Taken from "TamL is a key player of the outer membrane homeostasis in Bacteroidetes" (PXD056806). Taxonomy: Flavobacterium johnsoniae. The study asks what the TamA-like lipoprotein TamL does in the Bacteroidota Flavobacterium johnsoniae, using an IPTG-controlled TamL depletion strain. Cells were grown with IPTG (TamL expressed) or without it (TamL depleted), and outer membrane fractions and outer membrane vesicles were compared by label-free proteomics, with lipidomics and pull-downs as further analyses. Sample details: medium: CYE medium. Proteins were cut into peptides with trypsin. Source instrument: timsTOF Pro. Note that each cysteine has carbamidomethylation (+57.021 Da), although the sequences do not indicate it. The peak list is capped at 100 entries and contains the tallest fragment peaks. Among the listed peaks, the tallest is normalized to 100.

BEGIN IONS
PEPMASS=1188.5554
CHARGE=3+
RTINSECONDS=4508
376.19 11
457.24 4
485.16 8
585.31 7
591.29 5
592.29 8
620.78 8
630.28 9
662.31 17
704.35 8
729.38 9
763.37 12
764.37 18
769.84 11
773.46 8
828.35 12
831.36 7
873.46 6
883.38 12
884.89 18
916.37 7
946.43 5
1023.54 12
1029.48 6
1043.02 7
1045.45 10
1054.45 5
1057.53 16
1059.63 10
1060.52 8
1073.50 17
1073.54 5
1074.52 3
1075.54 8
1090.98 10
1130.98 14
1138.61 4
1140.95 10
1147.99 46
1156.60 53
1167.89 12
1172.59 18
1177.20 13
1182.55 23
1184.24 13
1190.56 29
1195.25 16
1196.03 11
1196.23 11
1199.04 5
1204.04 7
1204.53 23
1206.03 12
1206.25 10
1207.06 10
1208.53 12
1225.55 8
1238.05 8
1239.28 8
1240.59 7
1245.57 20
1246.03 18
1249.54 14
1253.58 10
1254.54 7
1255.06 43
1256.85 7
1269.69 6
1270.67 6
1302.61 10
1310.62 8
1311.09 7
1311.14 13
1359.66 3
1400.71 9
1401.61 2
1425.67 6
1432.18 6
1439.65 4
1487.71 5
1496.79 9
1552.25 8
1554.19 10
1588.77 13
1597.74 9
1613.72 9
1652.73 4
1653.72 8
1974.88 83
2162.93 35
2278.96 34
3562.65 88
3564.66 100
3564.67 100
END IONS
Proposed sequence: AIGQSNEMLIVIDGM[+15.9949]PINNGNNTNDGTTAQSSGGR with an M+1 precursor
Certainty: 60%
Alternatives: AIGQSNEMLIVIDGM[+15.9949]PINN[+0.9840]GNNTNDGTTAQSSGGR [15%]; anything else [25%]
Peak annotations (first sequence): {"y4": 376.19, "b5": 457.24, "y6": 591.29, "y6 isotope": 592.29, "y7": 662.31, "y8": 763.37, "y8 isotope": 764.37, "b8": 831.36, "b10": 1057.53, "b11-18": 1138.61, "b11": 1156.60, "prec-17^3+": 1182.55, "y24^2+": 1204.04, "y24^2+ isotope": 1204.53, "y25^2+": 1253.58, "b12": 1269.69, "y28^2+": 1432.18, "y29-18^2+": 1487.71, "b15": 1588.77, "y32-17^2+": 1652.73, "y20": 1974.88, "prec": 3562.65}